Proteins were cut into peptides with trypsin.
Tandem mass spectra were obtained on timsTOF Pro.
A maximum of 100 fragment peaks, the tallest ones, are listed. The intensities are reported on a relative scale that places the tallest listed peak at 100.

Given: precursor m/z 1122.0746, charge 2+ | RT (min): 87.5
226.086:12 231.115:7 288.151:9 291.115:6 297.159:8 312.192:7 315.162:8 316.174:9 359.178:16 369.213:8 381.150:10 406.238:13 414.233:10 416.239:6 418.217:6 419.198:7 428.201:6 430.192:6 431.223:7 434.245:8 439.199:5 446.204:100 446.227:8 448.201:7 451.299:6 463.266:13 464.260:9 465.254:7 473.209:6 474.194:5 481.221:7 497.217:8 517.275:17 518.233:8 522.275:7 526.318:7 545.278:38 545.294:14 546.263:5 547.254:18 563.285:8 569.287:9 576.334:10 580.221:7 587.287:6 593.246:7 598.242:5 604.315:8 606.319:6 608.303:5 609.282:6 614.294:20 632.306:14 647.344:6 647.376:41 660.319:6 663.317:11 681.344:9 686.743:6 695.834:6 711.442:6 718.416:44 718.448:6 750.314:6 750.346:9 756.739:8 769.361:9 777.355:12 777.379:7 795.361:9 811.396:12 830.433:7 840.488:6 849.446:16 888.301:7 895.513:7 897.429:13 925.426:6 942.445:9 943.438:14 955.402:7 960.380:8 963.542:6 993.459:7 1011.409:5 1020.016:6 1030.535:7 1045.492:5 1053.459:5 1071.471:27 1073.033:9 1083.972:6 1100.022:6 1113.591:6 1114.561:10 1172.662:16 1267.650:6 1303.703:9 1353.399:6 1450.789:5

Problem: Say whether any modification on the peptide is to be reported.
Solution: No modifications to list.

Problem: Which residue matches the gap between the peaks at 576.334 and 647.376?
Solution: The residue mass of alanine (A) is 71.037, which matches the gap of 71.042.

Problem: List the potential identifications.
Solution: VSQMVSYFEPLIMAAIGTASK
Confidence: very strong

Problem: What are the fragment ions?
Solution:
* 576.334 = y6
* 647.376 = y7 +A
* 718.416 = y8 +A
* 849.446 = y9 +M
* 1172.662 = y12 +PLI
* 315.162 = b3 +VSQ
* 446.204 = b4 +M
* 545.278 = b5 +V
* 632.306 = b6 +S
* 795.361 = b7 +Y
* 942.445 = b8 +F
* 1071.471 = b9 +E
* 288.151 = y3-NH3
* 446.227 = y5-NH3
* 1020.016 = y19-H2O++
* 297.159 = b3-H2O
* 428.201 = b4-H2O
* 614.294 = b6-H2O
* 777.355 = b7-H2O
* 925.426 = b8-NH3
* 1053.459 = b9-H2O
* 517.275 = a5